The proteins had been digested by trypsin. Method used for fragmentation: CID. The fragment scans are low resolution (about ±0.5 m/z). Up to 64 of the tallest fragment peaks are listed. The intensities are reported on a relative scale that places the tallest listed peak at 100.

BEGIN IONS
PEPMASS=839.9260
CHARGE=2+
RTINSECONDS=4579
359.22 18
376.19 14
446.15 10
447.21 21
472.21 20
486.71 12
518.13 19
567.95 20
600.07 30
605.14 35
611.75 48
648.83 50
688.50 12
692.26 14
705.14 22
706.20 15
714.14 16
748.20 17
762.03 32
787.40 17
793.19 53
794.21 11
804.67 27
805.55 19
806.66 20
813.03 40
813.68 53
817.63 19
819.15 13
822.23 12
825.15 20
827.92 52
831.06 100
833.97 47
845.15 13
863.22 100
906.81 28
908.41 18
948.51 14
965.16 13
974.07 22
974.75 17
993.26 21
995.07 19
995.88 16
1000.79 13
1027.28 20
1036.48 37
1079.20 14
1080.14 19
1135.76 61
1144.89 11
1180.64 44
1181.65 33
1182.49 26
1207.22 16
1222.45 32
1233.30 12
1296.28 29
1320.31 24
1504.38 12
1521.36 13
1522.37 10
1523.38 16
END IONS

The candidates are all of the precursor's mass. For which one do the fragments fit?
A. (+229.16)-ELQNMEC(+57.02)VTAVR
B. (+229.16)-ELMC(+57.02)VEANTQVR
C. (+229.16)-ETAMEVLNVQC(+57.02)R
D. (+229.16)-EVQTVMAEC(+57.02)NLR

Answer: A ((+229.16)-ELQNMEC(+57.02)VTAVR). How many b and y ions does each candidate match? 15 for A, 7 for B, 3 for C and 6 for D.

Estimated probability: 0.99
Matched peaks: 446.15 = y4 | 472.21 = b2 | 600.07 = b3 | 705.14 = y6 | 714.14 = b4 | 831.06 = parent-H2O++ | 833.97 = y7 | 845.15 = b5 | 965.16 = y8 | 974.07 = b6 | 1079.20 = y9 | 1207.22 = y10 | 1233.30 = b8 | 1320.31 = y11 | 1504.38 = b11